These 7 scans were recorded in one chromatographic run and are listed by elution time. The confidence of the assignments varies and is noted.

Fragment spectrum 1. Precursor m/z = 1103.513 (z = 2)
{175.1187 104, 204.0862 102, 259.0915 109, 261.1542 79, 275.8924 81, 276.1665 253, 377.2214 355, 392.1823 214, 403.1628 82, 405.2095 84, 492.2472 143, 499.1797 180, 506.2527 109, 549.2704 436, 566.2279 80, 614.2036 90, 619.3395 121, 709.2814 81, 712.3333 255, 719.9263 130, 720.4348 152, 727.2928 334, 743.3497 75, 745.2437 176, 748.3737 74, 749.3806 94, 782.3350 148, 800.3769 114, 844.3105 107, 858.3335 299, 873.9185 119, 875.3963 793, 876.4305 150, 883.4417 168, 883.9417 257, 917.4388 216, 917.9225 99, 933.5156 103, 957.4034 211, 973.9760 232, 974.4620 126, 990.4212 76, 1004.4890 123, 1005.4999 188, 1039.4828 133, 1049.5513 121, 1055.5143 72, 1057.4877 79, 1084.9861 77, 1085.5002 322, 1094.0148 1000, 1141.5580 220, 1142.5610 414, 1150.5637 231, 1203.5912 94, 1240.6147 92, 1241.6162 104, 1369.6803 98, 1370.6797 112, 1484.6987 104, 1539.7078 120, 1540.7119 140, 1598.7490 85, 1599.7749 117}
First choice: EELSFNDQ[Deamidated]VHQQELTETR picked at isotope +2
Assignment confidence: 0.90
Runners-up: none in contention
Share of listed intensity explained: 32% | Residues the ladder does not order: L3-F5
Annotated peaks: y(1) at 175.1187; b(2) at 259.0915; y(2) at 276.1665; y(3) at 405.2095; y(4) at 506.2527; y(5) at 619.3395; y(6) at 748.3737; y(6) isotope at 749.3806; y(7) at 876.4305; y(8) at 1004.4890; y(8) isotope at 1005.4999; precursor-NH3²⁺ at 1094.0148; y(9) at 1141.5580; y(9) isotope at 1142.5610; y(10) at 1240.6147; y(10) isotope at 1241.6162; y(11) at 1369.6803; y(11) isotope at 1370.6797; y(12) at 1484.6987; y(13) at 1598.7490

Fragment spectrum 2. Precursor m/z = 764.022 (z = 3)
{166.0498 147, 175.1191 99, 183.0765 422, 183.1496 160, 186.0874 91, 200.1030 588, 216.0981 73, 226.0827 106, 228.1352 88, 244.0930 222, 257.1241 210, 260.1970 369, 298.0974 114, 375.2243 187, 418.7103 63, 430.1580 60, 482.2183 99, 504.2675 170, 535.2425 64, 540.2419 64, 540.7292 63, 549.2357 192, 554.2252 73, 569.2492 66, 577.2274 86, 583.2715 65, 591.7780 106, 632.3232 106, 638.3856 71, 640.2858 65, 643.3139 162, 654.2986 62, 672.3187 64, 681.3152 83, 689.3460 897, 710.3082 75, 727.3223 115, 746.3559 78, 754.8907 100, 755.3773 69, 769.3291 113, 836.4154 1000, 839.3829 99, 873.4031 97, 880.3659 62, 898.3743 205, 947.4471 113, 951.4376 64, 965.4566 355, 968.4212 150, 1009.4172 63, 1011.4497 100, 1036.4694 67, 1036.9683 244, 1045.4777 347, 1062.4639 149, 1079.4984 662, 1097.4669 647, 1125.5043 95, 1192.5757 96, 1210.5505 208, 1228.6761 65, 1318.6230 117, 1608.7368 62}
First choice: AQGMGVHSAEEINEFGQEDLK picked at isotope +1
Assignment confidence: 0.99
Runners-up: none in contention
Share of listed intensity explained: 76% | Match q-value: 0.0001 | Residues the ladder does not order: A1-Q2, G5-V6, S8-A9, L20-K21
Annotated peaks: b(2)-NH3 at 183.0765; int QG at 186.0874; b(2) at 200.1030; int NE-CO at 216.0981; int NE-H2O at 226.0827; int IN at 228.1352; int NE at 244.0930; b(3) at 257.1241; y(2) at 260.1970; y(3) at 375.2243; y(7)²⁺ at 418.7103; int GQED at 430.1580; y(4) at 504.2675; b(11)-NH3²⁺ at 540.7292; b(11)²⁺ at 549.2357; y(5) at 632.3232; y(6)-NH3 at 672.3187; b(7) at 681.3152; y(6) at 689.3460; b(14)²⁺ at 727.3223; y(7) at 836.4154; b(9) at 839.3829; y(15)²⁺ at 873.4031; y(8)-H2O at 947.4471; y(17)²⁺ at 951.4376; y(8) at 965.4566; b(10) at 968.4212; y(19)-H2O²⁺ at 1036.4694; y(19)-NH3²⁺ at 1036.9683; y(19)²⁺ at 1045.4777; y(9)-NH3 at 1062.4639; y(9) at 1079.4984; b(11) at 1097.4669; y(10) at 1192.5757; b(12) at 1210.5505; y(14) at 1608.7368

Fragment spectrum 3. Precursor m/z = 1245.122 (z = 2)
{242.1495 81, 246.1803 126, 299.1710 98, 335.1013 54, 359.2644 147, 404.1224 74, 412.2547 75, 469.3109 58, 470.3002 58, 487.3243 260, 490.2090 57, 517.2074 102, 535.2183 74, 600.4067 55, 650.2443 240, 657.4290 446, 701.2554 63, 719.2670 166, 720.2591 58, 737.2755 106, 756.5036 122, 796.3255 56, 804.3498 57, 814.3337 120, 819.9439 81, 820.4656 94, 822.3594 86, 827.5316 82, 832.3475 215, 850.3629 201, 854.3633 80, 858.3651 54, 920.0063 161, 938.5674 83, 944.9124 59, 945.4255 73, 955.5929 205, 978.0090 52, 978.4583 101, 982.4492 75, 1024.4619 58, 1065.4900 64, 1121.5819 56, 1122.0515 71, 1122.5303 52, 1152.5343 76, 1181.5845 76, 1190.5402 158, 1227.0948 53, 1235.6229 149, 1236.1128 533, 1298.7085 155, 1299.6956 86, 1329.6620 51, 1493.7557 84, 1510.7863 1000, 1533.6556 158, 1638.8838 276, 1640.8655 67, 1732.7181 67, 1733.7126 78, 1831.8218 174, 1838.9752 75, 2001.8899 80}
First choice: C[Carbamidomethyl]SSSLDSIKPDNNDQAVGIQIVK picked at isotope +1
Assignment confidence: 0.99
Runners-up: none in contention
Share of listed intensity explained: 82% | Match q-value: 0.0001 | Residues the ladder does not order: C1-S3, S4-L5, P10-D11, N12-D14, V22-K23
Annotated peaks: int IQ at 242.1495; y(2) at 246.1803; int QAV at 299.1710; b(3) at 335.1013; y(3) at 359.2644; b(4)-H2O at 404.1224; int GIQI at 412.2547; y(4)-H2O at 469.3109; y(4)-NH3 at 470.3002; y(4) at 487.3243; b(5)-H2O at 517.2074; b(5) at 535.2183; y(5) at 600.4067; b(6) at 650.2443; y(6) at 657.4290; b(7)-H2O at 719.2670; b(7) at 737.2755; y(7) at 756.5036; y(15)²⁺ at 819.9439; b(15)-H2O²⁺ at 822.3594; y(8) at 827.5316; b(8)-H2O at 832.3475; b(8) at 850.3629; b(16)-NH3²⁺ at 858.3651; y(17)²⁺ at 920.0063; y(9)-NH3 at 938.5674; b(18)²⁺ at 944.9124; y(9) at 955.5929; b(9) at 978.4583; b(20)²⁺ at 1065.4900; b(11) at 1190.5402; precursor-H2O²⁺ at 1235.6229; precursor-NH3²⁺ at 1236.1128; y(12) at 1298.7085; y(14)-NH3 at 1493.7557; y(14) at 1510.7863; b(14) at 1533.6556; y(15) at 1638.8838; b(16) at 1732.7181; b(16) isotope at 1733.7126; b(17) at 1831.8218; y(17) at 1838.9752; b(19) at 2001.8899

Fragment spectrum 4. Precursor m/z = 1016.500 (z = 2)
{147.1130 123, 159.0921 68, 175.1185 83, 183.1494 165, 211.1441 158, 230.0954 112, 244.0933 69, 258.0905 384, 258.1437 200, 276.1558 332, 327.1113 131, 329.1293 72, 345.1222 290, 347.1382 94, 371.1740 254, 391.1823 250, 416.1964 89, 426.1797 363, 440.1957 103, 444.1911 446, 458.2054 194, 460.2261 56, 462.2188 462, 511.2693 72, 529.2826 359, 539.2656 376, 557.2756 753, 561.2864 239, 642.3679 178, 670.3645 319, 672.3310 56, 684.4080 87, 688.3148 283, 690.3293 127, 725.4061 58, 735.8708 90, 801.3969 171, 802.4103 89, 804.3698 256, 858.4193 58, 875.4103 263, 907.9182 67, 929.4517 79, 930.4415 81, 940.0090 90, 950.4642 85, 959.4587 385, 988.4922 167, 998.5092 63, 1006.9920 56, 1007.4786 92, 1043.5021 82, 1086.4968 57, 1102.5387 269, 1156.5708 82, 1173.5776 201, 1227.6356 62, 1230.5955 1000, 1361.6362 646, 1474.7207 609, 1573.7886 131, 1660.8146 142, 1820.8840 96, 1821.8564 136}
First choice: IPC[Carbamidomethyl]SVLMGANLANEVADEK picked at isotope +1
Assignment confidence: 0.99
Runners-up: none in contention
Share of listed intensity explained: 86% | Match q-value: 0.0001 | Residues the ladder does not order: none
Annotated peaks: y(1) at 147.1130; a(2) at 183.1494; b(2) at 211.1441; int PC[Carbamidomethyl]-CO at 230.0954; int NE at 244.0933; int PC[Carbamidomethyl] at 258.0905; y(2)-H2O at 258.1437; y(2) at 276.1558; int PC[Carbamidomethyl]S-H2O at 327.1113; int C[Carbamidomethyl]SV-H2O at 329.1293; int PC[Carbamidomethyl]S at 345.1222; int C[Carbamidomethyl]SV at 347.1382; b(3) at 371.1740; y(3) at 391.1823; b(4)-H2O at 440.1957; int PC[Carbamidomethyl]SV at 444.1911; b(4) at 458.2054; y(4) at 462.2188; a(5) at 529.2826; b(5)-H2O at 539.2656; b(5) at 557.2756; y(5) at 561.2864; a(6) at 642.3679; b(6) at 670.3645; int PC[Carbamidomethyl]SVLM at 688.3148; y(6) at 690.3293; b(7) at 801.3969; y(7) at 804.3698; b(8) at 858.4193; y(8) at 875.4103; b(9) at 929.4517; y(18)²⁺ at 959.4587; y(9) at 988.4922; precursor-H2O²⁺ at 1006.9920; precursor-NH3²⁺ at 1007.4786; b(10) at 1043.5021; y(10) at 1102.5387; y(11) at 1173.5776; b(12) at 1227.6356; y(12) at 1230.5955; y(13) at 1361.6362; y(14) at 1474.7207; y(15) at 1573.7886; y(16) at 1660.8146

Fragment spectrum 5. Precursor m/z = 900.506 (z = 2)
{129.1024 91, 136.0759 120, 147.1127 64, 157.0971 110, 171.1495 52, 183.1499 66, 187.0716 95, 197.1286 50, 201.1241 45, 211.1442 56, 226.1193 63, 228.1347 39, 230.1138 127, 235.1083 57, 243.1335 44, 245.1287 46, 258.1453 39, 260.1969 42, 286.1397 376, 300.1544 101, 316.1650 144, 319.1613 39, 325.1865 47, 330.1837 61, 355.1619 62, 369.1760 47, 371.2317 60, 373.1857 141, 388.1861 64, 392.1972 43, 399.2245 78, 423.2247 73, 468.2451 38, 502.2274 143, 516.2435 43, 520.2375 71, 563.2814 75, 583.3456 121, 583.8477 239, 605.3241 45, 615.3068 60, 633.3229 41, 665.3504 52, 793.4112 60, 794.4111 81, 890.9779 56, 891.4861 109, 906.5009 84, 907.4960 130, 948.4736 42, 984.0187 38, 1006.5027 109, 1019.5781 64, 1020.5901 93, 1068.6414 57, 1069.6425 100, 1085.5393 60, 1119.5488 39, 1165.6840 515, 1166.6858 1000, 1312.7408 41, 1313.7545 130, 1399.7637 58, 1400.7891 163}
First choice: VGEISFPPEVLEQIIK picked at isotope +2
Assignment confidence: 0.99
Runners-up: none in contention
Share of listed intensity explained: 49% | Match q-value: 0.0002 | Residues the ladder does not order: V1-G2, P7-I14
Annotated peaks: a(2) at 129.1024; y(1) at 147.1127; b(2) at 157.0971; a(3) at 258.1453; y(2) at 260.1969; b(3) at 286.1397; int GEI at 300.1544; a(4) at 371.2317; b(4) at 399.2245; int PPEV at 423.2247; b(5)-H2O at 468.2451; y(10)²⁺ at 583.3456; y(10)²⁺ isotope at 583.8477; b(6) at 633.3229; int PPEVLE at 665.3504; y(10) at 1165.6840; y(10) isotope at 1166.6858; y(11) at 1312.7408; y(11) isotope at 1313.7545

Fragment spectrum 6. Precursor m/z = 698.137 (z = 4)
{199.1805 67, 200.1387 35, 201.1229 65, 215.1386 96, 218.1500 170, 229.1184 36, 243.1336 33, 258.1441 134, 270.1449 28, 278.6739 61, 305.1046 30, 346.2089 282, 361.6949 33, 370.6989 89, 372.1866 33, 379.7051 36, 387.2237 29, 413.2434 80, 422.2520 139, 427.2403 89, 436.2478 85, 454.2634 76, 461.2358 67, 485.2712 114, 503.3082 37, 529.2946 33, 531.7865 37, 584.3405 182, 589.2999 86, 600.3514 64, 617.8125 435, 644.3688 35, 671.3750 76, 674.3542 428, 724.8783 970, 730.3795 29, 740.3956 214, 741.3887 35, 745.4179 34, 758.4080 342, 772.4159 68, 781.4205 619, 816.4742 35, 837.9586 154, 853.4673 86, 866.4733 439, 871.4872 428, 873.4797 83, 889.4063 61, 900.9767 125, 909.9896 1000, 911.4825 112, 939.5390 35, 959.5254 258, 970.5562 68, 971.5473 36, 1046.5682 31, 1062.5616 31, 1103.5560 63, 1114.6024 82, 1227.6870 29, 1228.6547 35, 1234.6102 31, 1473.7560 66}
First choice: AGKDLVSSLVSGLLTIGDRFGGALDGAAK picked at isotope +1
Assignment confidence: 0.99
Runners-up: none in contention
Share of listed intensity explained: 84% | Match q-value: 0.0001 | Residues the ladder does not order: A1-D4, R19-L24, G26-A27, A28-K29
Annotated peaks: y(2)-H2O at 200.1387; y(2)-NH3 at 201.1229; int LT at 215.1386; y(2) at 218.1500; int DL at 229.1184; int SGL at 258.1441; y(4) at 346.2089; b(8)-H2O²⁺ at 370.6989; b(4) at 372.1866; b(8)²⁺ at 379.7051; int LVSS at 387.2237; b(9)-H2O²⁺ at 427.2403; b(9)²⁺ at 436.2478; y(5) at 461.2358; b(5) at 485.2712; b(11)²⁺ at 529.2946; y(11)²⁺ at 531.7865; b(6) at 584.3405; y(12)²⁺ at 589.2999; y(13)²⁺ at 617.8125; b(7) at 671.3750; y(14)²⁺ at 674.3542; y(15)²⁺ at 724.8783; b(8)-H2O at 740.3956; b(8) at 758.4080; y(16)-H2O²⁺ at 772.4159; y(16)²⁺ at 781.4205; y(17)²⁺ at 837.9586; y(18)²⁺ at 866.4733; b(9) at 871.4872; y(19)-H2O²⁺ at 900.9767; y(19)²⁺ at 909.9896; y(20)²⁺ at 959.5254; b(10) at 970.5562; y(11) at 1062.5616; b(12) at 1114.6024; b(13) at 1227.6870; y(13) at 1234.6102

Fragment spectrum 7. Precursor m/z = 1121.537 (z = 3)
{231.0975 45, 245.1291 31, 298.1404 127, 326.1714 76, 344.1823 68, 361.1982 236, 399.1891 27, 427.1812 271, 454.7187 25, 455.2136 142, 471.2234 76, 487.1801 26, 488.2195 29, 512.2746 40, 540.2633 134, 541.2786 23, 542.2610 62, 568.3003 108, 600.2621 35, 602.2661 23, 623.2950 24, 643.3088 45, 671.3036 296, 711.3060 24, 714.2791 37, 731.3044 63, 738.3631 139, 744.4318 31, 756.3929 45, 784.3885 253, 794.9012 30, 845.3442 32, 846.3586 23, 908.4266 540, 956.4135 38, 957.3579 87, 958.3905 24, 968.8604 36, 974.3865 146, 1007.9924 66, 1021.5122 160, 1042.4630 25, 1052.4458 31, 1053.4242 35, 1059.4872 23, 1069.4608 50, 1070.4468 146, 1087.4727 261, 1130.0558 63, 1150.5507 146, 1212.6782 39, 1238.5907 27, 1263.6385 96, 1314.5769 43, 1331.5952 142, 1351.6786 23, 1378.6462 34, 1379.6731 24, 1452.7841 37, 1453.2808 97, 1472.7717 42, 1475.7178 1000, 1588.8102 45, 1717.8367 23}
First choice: MDLQNENEIP[Oxidation]FPEAEIPDIELPTSFDWR picked at isotope +1
Assignment confidence: 0.60
Runners-up: MDLQNENEIPFP[Oxidation]EAEIPDIELPTSFDWR picked at isotope +1, 0.30
Positional isomers that this scan does not fully resolve.
Annotated peaks (first sequence): int FP at 245.1291; int PEA at 298.1404; int IPD at 326.1714; y(2) at 361.1982; int PEAE at 427.1812; y(7)²⁺ at 454.7187; int EIPD at 455.2136; int DLQN at 471.2234; int NENE at 487.1801; b(4) at 488.2195; int PEAEI at 540.2633; int PDIEL at 568.3003; b(5) at 602.2661; y(4) at 623.2950; b(6)-NH3 at 714.2791; b(6) at 731.3044; y(12)²⁺ at 738.3631; y(13)²⁺ at 794.9012; b(7) at 845.3442; y(7) at 908.4266; b(8)-NH3 at 957.3579; b(8) at 974.3865; y(17)²⁺ at 1007.9924; y(8) at 1021.5122; b(9)-H2O at 1069.4608; b(9)-NH3 at 1070.4468; b(9) at 1087.4727; y(9) at 1150.5507; y(10) at 1263.6385; y(12) at 1475.7178; y(13) at 1588.8102; y(14) at 1717.8367

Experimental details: Origin (species): Psylliodes chrysocephalus. The sample: material: whole body, adult females (pool of 4). Peptides were produced with trypsin as the protease. Fragmentation by HCD; spectra measured on Q Exactive.